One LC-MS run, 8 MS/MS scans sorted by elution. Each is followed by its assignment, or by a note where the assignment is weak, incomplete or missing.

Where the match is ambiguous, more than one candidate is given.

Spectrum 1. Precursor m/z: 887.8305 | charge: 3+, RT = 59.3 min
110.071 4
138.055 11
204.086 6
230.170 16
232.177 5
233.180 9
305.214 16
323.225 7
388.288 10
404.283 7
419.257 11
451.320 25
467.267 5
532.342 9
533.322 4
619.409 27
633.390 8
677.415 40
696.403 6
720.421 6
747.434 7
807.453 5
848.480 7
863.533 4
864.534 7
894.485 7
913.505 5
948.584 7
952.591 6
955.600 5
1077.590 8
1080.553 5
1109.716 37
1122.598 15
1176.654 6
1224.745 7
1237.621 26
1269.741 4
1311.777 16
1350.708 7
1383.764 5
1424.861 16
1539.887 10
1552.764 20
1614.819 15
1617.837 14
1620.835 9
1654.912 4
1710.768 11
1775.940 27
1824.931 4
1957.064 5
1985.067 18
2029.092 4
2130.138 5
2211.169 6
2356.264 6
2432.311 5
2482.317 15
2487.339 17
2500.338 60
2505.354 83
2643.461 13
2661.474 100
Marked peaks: 451.320 y1 | 677.415 y3 | 1109.716 y4 | 1224.745 y5 | 1311.777 y6 | 1424.861 y7 | 1539.887 y8 | 1654.912 y9 | 2029.092 y13 | 2130.138 y14 | 419.257 b1 | 532.342 b2 | 633.390 b3 | 720.421 b4 | 807.453 b5 | 894.485 b6 | 1122.598 b8 | 1237.621 b9 | 1350.708 b10 | 1552.764 b12 | 1985.067 b13 | 2211.169 b15 | 1957.064 a13 | 2661.474 precursor | 305.214 cleaved tag
Best candidate: [TMTpro]-NLTSSSLN[Deamidated]DISDK[TMTpro]PEK[TMTpro]
Match confidence: very strong, 99%
Bond coverage: 14 of 15
Taxon: Rattus norvegicus
Observed mass: 2660.470 Da

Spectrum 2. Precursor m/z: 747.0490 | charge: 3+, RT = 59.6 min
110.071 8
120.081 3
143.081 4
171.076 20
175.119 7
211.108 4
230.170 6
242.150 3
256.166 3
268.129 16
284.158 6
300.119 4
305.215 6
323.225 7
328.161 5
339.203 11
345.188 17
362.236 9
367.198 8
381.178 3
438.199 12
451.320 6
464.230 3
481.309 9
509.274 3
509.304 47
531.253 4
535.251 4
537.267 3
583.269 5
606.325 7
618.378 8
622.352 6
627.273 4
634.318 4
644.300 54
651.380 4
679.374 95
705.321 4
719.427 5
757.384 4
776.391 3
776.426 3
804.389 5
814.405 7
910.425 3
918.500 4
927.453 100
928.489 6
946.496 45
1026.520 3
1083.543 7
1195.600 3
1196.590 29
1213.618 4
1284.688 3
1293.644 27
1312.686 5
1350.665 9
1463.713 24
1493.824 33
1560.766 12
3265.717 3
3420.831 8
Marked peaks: 175.119 y1 | 345.188 y3 | 531.253 y5 | 644.300 y6 | 757.384 y7 | 814.405 y8 | 927.453 y9 | 464.230 y9²⁺ | 1026.520 y10 | 1083.543 y11 | 1196.590 y12 | 1293.644 y13 | 1350.665 y14 | 1463.713 y15 | 1560.766 y16 | 362.236 b1 | 509.304 b2 | 622.352 b3 | 679.374 b4 | 776.426 b5 | 946.496 b7 | 1213.618 b10 | 1312.686 b11 | 328.161 y3-NH3 | 627.273 y6-NH3 | 910.425 y9-NH3 | 928.489 b7-H2O | 1195.600 b10-H2O | 481.309 a2 | 651.380 a4 | 918.500 a7 | 1284.688 a11 | 143.081 int P[Oxidation]G-CO | 171.076 int P[Oxidation]G | 211.108 int PP[Oxidation] | 268.129 int P[Oxidation]GP | 284.158 int P[Oxidation]GL | 300.119 int P[Oxidation]GE | 367.198 int PP[Oxidation]GV | 381.178 int P[Oxidation]GPP[Oxidation] | 438.199 int P[Oxidation]GPP[Oxidation]G | 535.251 int P[Oxidation]GPP[Oxidation]GP | 537.267 int P[Oxidation]GPP[Oxidation]GV | 583.269 int P[Oxidation]GLP[Oxidation]GE | 120.081 imm F | 305.215 cleaved tag
Best candidate: [TMTpro]-GFP[Oxidation]GPP[Oxidation]GPP[Oxidation]GVP[Oxidation]GLP[Oxidation]GEP[Oxidation]GR
Match confidence: moderate, 75%
Alternative assignments: another sequence or form [very weak, 25%]
Observed mass: 2238.125 Da

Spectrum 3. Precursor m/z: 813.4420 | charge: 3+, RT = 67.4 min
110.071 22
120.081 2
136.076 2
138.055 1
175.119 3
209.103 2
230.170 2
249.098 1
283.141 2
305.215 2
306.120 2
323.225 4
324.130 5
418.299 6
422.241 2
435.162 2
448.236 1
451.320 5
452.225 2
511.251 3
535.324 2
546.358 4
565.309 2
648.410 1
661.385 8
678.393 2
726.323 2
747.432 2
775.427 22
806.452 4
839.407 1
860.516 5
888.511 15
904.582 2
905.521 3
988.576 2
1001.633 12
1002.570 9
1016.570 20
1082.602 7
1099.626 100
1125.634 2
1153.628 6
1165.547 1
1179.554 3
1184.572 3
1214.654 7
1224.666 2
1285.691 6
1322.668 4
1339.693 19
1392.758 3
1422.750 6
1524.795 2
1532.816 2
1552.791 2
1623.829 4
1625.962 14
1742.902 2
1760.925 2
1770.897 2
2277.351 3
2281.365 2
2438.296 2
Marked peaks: 175.119 y1 | 452.225 y3 | 565.309 y4 | 678.393 y5 | 806.452 y6 | 905.521 y7 | 1002.570 y8 | 1099.626 y9 | 1214.654 y10 | 1285.691 y11 | 1422.750 y12 | 418.299 b1 | 546.358 b2 | 661.385 b3 | 775.427 b4 | 888.511 b5 | 1016.570 b6 | 1153.628 b7 | 1224.666 b8 | 1339.693 b9 | 1760.925 b13 | 1082.602 y9-NH3 | 1322.668 b9-NH3 | 1742.902 b13-H2O | 747.432 a4 | 860.516 a5 | 988.576 a6 | 1125.634 a7 | 2438.296 precursor | 209.103 int HA | 324.130 int HAD | 422.241 int PPVQ | 535.324 int PPVQI | 648.410 int PPVQIL | 110.071 imm H | 136.076 imm Y | 305.215 cleaved tag
Best candidate: [TMTpro]-LQDNIQHADPPVQILYNR
Match confidence: very strong, 99%
Bond coverage: 16 of 17
Observed mass: 2437.304 Da
Termini: one end was not made by the enzyme

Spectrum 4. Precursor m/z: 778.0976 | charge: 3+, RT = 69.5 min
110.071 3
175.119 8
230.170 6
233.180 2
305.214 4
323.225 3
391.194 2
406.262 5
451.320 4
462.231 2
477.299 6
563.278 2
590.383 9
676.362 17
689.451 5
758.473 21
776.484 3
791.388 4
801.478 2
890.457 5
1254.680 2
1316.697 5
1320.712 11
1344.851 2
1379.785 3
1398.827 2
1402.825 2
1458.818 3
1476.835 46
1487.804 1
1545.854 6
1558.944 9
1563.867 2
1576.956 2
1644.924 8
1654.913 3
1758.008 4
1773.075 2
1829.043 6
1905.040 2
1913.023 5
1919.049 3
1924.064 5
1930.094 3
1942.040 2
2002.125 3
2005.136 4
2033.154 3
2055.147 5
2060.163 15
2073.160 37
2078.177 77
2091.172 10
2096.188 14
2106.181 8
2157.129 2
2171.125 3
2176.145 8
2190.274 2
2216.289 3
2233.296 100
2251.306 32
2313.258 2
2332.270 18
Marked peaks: 175.119 y1 | 391.194 y3 | 462.231 y4 | 563.278 y5 | 676.362 y6 | 791.388 y7 | 890.457 y8 | 1379.785 y10 | 1476.835 y11 | 406.262 b1 | 477.299 b2 | 590.383 b3 | 689.451 b4 | 1458.818 y11-H2O | 1545.854 y12-H3PO4 | 1644.924 y13-H3PO4 | 1758.008 y14-H3PO4 | 1829.043 y15-H3PO4 | 758.473 b5-H3PO4 | 1344.851 b8-H3PO4 | 1558.944 b10-H3PO4 | 1773.075 b12-H3PO4 | 1924.064 b13-H2O | 2332.270 precursor | 801.478 int PGK[TMTpro]VD | 305.214 cleaved tag
Best candidate: [TMTpro]-TALVS[Phospho]PGK[TMTpro]VDLTASER
Match confidence: very strong, 98%
Bond coverage: 13 of 15
Taxon: Rattus norvegicus
Observed mass: 2331.271 Da

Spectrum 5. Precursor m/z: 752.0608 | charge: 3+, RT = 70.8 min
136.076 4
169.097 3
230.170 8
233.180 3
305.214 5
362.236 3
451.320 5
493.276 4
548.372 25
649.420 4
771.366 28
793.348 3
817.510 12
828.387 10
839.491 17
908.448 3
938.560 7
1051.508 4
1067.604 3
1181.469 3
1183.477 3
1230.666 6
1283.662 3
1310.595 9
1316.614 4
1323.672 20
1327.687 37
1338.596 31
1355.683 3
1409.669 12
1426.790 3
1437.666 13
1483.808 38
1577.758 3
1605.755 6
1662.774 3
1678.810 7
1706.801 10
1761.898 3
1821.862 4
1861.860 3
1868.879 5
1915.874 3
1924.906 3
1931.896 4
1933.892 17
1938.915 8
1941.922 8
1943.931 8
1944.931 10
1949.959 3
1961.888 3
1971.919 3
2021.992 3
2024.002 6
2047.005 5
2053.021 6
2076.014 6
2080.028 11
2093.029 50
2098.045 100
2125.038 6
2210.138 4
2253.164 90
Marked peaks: 451.320 y1 | 548.372 y2 | 649.420 y3 | 817.510 y5 | 1067.604 y7 | 1230.666 y8 | 1426.790 y10 | 1483.808 y11 | 1761.898 y13 | 362.236 b1 | 493.276 b2 | 771.366 b4 | 828.387 b5 | 1338.596 b9 | 1437.666 b10 | 1605.755 b12 | 1706.801 b13 | 1310.595 a9 | 1409.669 a10 | 1577.758 a12 | 1678.810 a13 | 136.076 imm Y | 305.214 cleaved tag
Best candidate: [TMTpro]-GMYDGPVYEVPATPK[TMTpro], carrying a sodium ion in place of a proton (+21.982 Da) at an undetermined site
Match confidence: strong, 90%
Taxon: Rattus norvegicus
Observed mass: 2253.161 Da

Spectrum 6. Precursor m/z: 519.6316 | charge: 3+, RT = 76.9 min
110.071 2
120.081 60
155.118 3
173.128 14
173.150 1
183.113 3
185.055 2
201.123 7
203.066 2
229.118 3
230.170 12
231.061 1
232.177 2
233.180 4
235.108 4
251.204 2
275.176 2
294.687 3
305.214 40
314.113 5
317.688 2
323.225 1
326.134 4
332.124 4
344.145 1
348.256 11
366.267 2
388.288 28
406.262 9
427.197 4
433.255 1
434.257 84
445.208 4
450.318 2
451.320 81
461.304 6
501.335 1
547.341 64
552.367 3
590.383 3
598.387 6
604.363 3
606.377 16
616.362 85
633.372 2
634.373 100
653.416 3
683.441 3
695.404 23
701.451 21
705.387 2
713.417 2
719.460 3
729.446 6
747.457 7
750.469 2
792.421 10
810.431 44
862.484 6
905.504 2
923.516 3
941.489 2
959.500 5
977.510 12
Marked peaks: 451.320 y1 | 598.387 y2 | 695.404 y3 | 810.431 y4 | 923.516 y5 | 434.257 b1 | 547.341 b2 | 634.373 b3 | 747.457 b4 | 862.484 b5 | 959.500 b6 | 792.421 y4-H2O | 905.504 y5-H2O | 616.362 b3-H2O | 729.446 b4-H2O | 941.489 b6-H2O | 406.262 a1 | 606.377 a3 | 719.460 a4 | 173.128 int LS-CO | 183.113 int LS-H2O | 201.123 int LS | 229.118 int LD | 326.134 int LDD[Dehydrated] | 120.081 imm F | 305.214 cleaved tag
Best candidate: [TMTpro]-ELSLDD[Dehydrated]FK[TMTpro]
Match confidence: strong, 85%
Alternative assignments: another sequence or form [very weak, 15%]
Bond coverage: 7 of 7
Taxon: Rattus norvegicus
Observed mass: 1555.873 Da

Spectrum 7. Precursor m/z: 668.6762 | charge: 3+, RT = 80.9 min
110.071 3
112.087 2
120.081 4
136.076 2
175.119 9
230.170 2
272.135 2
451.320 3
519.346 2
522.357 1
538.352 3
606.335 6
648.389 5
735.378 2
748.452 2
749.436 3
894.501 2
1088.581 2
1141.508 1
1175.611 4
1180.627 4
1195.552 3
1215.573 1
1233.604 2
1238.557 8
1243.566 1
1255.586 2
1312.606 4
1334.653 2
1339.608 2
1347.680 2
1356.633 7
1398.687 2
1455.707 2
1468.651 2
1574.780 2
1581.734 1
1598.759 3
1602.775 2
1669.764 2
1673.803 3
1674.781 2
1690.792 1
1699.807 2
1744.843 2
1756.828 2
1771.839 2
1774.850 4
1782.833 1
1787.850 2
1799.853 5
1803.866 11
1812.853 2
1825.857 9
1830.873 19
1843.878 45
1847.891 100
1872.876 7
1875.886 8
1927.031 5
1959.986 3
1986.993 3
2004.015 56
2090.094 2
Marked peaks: nothing assigned
Best candidate: no peptide assigned
Observed mass: 2003.007 Da

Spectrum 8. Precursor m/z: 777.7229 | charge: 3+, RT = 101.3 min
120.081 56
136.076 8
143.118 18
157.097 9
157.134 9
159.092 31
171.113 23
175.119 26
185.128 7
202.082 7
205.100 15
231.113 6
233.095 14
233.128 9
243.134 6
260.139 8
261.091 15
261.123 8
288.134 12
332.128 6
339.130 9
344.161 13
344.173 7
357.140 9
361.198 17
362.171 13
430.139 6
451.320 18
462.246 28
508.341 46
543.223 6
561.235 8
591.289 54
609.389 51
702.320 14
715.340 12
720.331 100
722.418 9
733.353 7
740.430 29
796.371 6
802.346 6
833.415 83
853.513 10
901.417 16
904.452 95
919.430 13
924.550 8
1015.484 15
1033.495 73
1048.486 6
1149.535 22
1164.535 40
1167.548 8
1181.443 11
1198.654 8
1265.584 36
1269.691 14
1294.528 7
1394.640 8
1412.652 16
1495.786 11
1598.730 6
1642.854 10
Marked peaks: 451.320 y1 | 508.341 y2 | 609.389 y3 | 740.430 y4 | 853.513 y5 | 924.550 y6 | 561.235 b5 | 1181.443 b11 | 1294.528 b12 | 722.418 y4-H2O | 430.139 b4-H2O | 543.223 b5-H2O
Best candidate: ADC[Carbamidomethyl]TITMADSDLLALMTGK[TMTpro]
Match confidence: very strong, 99%
Bond coverage: 9 of 18
Observed mass: 2330.147 Da

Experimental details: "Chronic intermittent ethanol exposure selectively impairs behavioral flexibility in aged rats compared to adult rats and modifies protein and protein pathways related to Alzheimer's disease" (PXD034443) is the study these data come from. Taxonomy: Rattus norvegicus. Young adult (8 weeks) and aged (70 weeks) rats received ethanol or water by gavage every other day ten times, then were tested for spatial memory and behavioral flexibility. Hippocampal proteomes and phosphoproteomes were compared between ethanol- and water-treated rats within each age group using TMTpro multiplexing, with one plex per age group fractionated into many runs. Recorded for this sample: material: hippocampus; time: young adult (8 weeks old at start); tmt mix: ethanol gavage and water gavage rats; fraction: 24. enzyme=trypsin. What were the spectra measured on? Q Exactive HF.